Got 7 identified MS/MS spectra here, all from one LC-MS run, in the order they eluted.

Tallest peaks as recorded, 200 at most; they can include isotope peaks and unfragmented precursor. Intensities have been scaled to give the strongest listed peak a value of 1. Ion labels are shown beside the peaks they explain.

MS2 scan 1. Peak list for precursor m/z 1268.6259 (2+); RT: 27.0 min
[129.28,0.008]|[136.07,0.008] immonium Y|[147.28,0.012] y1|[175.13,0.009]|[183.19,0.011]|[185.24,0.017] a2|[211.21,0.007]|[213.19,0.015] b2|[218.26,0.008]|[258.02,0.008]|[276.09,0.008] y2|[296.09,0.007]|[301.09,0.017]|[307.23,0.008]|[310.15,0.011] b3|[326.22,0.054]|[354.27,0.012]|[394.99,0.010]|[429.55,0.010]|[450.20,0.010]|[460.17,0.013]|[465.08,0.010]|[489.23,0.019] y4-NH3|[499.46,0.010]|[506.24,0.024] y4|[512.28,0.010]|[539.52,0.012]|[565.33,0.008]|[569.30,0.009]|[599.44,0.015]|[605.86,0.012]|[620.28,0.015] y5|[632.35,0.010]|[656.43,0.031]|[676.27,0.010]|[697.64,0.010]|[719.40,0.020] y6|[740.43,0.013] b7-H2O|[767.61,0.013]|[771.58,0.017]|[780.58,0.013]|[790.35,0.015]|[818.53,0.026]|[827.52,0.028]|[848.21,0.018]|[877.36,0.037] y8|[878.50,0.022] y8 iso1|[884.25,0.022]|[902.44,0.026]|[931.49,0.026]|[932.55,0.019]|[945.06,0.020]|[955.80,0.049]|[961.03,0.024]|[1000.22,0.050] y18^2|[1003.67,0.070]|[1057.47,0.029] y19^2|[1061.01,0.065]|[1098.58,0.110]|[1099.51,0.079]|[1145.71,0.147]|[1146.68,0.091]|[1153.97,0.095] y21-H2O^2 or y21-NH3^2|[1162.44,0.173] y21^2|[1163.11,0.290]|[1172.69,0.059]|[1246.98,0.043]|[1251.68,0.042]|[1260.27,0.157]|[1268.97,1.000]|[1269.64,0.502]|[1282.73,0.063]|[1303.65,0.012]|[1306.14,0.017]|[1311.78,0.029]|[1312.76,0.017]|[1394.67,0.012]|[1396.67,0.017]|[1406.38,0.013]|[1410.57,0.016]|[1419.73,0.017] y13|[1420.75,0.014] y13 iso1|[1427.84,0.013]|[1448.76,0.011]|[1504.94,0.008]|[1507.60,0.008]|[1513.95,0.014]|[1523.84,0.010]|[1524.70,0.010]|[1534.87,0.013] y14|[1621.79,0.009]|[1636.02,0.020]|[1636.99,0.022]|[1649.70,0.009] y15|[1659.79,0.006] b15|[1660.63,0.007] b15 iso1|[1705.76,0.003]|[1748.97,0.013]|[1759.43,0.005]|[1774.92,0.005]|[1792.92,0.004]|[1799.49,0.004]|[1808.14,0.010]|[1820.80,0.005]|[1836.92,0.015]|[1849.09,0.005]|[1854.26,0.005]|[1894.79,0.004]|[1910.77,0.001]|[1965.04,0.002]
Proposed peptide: LVPLDYGEDDKNATKGTVNTEEK
Certainty: 99%
PTMs: none
Formula: C108H174N28O42
Error: +1.3 ppm
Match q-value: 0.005
Precursor neutral mass: 2535.237 Da
Residues whose order the peaks leave open: L1-V2, Y6-E8, K11-K15, G16-T17, T20-E21

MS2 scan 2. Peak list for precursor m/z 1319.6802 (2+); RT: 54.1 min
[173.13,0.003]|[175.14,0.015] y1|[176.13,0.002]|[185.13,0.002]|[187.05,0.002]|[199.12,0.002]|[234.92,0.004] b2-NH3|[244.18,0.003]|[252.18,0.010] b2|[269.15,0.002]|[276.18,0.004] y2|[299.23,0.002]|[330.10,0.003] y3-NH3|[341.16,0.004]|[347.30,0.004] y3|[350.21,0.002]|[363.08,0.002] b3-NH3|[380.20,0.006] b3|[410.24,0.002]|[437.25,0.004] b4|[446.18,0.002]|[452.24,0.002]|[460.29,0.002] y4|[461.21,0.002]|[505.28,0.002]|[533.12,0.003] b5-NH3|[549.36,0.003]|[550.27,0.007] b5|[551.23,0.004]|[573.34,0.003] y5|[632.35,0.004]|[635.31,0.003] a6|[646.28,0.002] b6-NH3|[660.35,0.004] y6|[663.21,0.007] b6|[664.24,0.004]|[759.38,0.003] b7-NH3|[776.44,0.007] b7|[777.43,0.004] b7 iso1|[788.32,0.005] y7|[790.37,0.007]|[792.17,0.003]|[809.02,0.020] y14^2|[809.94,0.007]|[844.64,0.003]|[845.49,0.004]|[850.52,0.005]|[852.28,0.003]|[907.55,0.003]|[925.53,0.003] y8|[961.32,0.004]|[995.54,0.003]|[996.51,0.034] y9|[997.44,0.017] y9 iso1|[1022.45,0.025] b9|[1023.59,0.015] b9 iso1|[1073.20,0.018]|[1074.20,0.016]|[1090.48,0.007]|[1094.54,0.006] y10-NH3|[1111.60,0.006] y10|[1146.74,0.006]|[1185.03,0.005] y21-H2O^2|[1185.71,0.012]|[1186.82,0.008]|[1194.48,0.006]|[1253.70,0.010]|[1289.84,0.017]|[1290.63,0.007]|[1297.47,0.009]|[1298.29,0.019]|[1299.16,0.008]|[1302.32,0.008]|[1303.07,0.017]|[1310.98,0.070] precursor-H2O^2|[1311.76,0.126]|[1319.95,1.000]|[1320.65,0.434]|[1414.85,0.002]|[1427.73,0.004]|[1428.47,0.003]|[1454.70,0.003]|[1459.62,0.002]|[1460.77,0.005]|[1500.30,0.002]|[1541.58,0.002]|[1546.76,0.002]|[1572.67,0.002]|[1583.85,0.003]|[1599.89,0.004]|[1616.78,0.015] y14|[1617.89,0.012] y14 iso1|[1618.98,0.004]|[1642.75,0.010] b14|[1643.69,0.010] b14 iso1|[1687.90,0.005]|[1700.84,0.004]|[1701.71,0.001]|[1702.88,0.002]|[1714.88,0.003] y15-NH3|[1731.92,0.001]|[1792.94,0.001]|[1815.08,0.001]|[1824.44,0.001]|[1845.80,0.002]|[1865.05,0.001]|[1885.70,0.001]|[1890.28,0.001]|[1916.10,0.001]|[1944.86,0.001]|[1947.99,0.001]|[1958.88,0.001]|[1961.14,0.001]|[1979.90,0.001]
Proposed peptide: NHQGLLLMDTTFRDAHQSLLATR
Certainty: 99%
PTMs: none
Formula: C113H184N36O35S
Error: +0.5 ppm
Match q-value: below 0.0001
Precursor neutral mass: 2637.346 Da
Residues whose order the peaks leave open: N1-H2, M8-D9, T10-R13

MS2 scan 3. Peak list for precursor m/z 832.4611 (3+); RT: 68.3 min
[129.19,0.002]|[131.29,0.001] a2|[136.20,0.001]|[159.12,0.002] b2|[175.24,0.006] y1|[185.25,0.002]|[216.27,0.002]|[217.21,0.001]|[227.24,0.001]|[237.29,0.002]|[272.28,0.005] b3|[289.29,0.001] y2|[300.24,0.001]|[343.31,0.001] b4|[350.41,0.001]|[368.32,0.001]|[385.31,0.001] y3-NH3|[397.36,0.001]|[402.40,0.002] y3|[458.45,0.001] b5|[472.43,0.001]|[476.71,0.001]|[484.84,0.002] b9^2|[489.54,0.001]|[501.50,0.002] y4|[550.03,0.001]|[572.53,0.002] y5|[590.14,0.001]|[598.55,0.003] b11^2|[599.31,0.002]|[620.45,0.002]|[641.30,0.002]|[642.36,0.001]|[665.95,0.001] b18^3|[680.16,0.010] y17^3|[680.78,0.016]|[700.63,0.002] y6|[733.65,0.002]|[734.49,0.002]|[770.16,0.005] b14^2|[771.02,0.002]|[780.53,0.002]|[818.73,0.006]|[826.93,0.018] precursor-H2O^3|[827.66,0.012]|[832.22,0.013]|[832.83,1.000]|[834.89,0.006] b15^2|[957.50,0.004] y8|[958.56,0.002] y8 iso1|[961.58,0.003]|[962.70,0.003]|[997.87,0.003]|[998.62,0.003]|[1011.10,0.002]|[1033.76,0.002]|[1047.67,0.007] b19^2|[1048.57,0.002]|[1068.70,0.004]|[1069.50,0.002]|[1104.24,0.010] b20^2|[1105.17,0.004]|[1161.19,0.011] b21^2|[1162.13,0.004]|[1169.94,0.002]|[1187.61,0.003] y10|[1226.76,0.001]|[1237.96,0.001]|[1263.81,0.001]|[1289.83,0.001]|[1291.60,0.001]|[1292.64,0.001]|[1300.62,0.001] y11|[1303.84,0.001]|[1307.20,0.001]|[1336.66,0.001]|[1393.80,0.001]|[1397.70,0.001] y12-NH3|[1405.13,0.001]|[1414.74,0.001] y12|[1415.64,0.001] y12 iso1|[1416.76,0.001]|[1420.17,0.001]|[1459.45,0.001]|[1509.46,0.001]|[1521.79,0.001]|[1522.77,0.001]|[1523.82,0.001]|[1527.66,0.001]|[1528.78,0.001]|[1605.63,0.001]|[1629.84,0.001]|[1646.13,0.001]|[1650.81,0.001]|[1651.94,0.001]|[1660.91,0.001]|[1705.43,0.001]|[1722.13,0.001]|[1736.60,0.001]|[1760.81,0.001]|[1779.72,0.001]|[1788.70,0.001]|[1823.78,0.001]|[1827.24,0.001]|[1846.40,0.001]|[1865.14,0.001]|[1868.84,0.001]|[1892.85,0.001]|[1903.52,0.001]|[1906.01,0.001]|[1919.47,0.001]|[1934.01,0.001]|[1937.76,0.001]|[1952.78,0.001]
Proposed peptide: SALADVVRRLNITEEQQAVLNR
Certainty: 99%
PTMs: none
Formula: C105H183N35O35
Error: -0.0 ppm
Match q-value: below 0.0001
Precursor neutral mass: 2494.361 Da
Residues whose order the peaks leave open: S1-A2, V6-R9, T13-E14

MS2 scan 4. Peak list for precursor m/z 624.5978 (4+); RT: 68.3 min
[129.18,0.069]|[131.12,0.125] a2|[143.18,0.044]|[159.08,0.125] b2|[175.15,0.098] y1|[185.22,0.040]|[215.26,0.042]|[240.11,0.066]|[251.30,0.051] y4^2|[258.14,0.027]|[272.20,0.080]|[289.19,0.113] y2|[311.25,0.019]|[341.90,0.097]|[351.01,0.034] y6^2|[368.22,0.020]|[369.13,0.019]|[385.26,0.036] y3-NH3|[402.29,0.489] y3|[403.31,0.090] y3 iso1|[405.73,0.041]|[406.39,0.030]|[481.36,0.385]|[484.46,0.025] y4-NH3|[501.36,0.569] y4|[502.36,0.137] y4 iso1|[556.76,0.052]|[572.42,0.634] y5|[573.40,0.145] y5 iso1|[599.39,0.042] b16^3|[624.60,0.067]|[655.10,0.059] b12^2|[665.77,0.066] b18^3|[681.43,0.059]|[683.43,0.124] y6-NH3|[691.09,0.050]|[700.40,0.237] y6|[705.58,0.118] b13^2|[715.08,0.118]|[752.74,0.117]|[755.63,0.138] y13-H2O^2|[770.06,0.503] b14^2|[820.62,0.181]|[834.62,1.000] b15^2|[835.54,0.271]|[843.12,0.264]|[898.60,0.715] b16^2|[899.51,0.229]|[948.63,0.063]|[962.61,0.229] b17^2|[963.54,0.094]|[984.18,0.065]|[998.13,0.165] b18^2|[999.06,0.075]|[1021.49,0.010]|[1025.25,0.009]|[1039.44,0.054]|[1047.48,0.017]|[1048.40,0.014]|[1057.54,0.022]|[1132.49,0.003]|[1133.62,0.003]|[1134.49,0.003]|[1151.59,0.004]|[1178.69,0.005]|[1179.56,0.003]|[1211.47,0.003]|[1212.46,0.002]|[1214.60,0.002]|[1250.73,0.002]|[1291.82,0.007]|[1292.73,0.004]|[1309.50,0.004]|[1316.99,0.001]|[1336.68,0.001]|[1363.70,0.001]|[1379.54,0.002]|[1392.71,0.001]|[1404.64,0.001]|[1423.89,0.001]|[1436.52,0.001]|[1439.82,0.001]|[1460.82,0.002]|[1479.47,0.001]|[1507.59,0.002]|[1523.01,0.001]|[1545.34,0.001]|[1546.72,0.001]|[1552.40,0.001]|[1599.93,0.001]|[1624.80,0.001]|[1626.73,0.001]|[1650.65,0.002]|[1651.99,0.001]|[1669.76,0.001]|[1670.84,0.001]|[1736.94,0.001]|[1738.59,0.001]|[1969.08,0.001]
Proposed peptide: SALADVVRRLNITEEQQAVLNR
Certainty: 99%
PTMs: none
Formula: C105H183N35O35
Error: +0.2 ppm
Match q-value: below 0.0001
Precursor neutral mass: 2494.362 Da
Residues whose order the peaks leave open: S1-A2, L3-I12

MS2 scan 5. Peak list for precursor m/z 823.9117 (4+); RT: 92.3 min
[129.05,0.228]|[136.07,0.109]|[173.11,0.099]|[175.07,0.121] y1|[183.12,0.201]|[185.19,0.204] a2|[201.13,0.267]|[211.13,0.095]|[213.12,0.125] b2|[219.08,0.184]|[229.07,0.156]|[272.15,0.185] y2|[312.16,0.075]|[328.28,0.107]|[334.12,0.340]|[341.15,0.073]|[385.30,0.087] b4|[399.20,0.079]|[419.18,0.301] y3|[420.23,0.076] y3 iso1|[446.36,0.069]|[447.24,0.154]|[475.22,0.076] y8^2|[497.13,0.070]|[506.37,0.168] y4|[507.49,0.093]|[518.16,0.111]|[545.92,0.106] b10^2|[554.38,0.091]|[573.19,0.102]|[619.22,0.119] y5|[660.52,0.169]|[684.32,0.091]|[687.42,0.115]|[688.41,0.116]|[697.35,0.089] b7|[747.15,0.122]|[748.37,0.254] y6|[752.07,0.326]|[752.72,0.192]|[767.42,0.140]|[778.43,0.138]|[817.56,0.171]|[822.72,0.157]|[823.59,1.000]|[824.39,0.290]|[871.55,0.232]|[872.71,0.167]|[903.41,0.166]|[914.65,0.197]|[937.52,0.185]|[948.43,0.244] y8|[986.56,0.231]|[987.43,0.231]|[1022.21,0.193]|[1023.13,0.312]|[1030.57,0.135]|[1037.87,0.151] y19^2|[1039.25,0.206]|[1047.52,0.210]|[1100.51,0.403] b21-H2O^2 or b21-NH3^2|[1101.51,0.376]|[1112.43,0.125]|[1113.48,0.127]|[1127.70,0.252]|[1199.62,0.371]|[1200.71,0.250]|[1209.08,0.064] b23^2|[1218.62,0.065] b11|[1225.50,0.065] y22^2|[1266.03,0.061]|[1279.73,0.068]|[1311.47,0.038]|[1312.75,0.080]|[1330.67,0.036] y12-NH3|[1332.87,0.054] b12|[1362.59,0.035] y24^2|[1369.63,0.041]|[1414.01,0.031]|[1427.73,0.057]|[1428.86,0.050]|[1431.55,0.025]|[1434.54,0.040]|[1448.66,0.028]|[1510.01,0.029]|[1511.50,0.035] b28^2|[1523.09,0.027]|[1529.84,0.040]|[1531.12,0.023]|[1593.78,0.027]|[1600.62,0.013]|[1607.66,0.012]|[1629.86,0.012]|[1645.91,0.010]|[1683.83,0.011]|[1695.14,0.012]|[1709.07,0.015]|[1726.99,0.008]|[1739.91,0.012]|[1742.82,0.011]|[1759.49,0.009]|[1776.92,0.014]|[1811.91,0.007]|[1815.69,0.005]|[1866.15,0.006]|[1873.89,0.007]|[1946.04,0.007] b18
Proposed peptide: IVGDLAQFM[Oxidation]VQNGLSRAEAEAQAEELSFPR
Certainty: 99%
PTMs: oxidation on M9
Formula: C142H226N40O48S
Error: -0.5 ppm
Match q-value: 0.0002
Precursor neutral mass: 3291.618 Da
Residues whose order the peaks leave open: I1-V2, G3-D4, L5-A6, M9-V10, G13-E18, A19-Q22

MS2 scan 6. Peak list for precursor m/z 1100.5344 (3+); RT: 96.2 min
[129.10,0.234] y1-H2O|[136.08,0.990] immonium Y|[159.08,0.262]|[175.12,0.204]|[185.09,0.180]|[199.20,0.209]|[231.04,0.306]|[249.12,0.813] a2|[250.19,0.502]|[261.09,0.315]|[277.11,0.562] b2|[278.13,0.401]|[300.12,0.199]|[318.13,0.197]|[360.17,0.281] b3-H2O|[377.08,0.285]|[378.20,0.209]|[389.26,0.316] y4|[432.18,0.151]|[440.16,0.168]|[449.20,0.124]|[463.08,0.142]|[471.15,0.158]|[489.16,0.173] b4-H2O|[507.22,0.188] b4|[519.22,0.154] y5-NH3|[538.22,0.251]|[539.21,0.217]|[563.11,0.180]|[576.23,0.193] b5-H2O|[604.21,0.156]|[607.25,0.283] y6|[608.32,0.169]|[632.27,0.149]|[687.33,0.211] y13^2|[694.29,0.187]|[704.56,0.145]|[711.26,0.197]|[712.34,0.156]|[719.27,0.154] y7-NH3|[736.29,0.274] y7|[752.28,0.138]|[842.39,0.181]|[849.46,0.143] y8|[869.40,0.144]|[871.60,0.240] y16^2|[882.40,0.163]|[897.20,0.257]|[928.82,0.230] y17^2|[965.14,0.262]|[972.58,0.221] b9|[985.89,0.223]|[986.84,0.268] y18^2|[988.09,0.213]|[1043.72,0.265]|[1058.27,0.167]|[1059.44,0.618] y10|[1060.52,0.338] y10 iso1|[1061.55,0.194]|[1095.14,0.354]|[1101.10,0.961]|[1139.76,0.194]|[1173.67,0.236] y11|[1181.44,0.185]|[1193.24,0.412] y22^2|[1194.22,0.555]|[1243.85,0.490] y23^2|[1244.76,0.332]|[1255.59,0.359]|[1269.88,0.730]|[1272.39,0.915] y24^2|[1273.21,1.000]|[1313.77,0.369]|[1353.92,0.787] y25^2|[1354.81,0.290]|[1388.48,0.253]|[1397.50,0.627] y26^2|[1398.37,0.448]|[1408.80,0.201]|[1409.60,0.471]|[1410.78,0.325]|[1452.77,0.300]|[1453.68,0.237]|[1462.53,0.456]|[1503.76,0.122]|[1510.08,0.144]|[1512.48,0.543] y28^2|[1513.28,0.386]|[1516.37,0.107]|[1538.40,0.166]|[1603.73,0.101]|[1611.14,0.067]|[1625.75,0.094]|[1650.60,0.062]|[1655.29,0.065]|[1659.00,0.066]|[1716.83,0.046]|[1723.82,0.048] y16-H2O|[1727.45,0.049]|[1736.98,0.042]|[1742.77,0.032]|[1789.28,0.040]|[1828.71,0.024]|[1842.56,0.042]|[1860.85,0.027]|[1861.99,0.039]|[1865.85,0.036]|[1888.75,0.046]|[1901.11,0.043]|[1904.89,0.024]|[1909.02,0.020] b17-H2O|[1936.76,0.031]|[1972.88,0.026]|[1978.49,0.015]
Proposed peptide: YLTESYGTGQDIDDRIVEANPLLEAFGNAK
Certainty: 90%
PTMs: none
Formula: C145H223N37O51
Error: -5.5 ppm
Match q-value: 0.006
Precursor neutral mass: 3298.581 Da
Residues whose order the peaks leave open: Y1-L2, T3-E4, Q10-I12, R15-V17, E18-A19, P21-L22, A25-F26, G27-K30

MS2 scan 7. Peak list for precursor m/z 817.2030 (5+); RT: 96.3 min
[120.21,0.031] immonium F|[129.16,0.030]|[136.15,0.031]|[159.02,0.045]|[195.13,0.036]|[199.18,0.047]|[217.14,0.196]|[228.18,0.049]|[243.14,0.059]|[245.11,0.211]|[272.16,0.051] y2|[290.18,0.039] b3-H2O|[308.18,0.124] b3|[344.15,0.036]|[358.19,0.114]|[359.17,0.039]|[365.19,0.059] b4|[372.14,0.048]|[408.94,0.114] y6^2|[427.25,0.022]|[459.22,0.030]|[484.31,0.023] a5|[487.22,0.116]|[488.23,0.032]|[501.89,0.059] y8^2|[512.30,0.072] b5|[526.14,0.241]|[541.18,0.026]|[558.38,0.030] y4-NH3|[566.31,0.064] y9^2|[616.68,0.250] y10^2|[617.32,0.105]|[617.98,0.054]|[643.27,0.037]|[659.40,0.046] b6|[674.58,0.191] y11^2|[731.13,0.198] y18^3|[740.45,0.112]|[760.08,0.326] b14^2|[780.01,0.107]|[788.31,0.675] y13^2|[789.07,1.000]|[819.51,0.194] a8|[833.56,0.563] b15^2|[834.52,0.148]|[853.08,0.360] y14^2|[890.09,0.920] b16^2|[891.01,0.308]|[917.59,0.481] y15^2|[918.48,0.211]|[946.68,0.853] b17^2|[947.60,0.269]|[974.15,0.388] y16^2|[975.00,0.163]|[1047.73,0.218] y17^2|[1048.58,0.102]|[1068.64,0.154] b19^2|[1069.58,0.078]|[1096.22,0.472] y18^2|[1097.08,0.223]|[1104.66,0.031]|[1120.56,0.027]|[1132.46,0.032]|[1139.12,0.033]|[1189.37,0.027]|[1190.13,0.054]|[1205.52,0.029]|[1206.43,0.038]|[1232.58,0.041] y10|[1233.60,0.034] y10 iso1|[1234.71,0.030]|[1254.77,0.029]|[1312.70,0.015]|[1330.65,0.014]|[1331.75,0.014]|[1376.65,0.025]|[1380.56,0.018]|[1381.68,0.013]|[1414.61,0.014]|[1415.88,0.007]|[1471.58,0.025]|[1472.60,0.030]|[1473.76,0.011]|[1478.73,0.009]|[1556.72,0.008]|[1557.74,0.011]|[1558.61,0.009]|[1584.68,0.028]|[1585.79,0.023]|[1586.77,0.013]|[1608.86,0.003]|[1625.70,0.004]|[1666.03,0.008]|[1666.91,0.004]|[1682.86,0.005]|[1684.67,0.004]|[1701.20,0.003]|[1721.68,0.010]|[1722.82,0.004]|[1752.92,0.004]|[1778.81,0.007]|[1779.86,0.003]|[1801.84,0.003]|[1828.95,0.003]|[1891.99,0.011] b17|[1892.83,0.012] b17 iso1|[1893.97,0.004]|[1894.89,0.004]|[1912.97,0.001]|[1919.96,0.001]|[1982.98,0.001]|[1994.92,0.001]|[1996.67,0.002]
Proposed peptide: AVHGFFTSNNATRDFLLPFLEEPMDTEADLQFRPR
Certainty: 99%
PTMs: none
Formula: C184H273N49O55S
Error: -0.2 ppm
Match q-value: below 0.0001
Precursor neutral mass: 4080.979 Da
Residues whose order the peaks leave open: A1-H3, T7-D14, P23-M24, A28-D29, L30-R33, P34-R35

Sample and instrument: Organism of origin: Mus musculus. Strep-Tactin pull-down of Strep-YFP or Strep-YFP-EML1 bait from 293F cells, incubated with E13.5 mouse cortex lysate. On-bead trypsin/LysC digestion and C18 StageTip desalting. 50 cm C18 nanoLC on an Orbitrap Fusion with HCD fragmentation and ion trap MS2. Peptides were produced with trypsin as the protease. Fragmentation was carried out by HCD, with Orbitrap Fusion as the instrument. The fragment scans are low resolution (about ±0.5 m/z).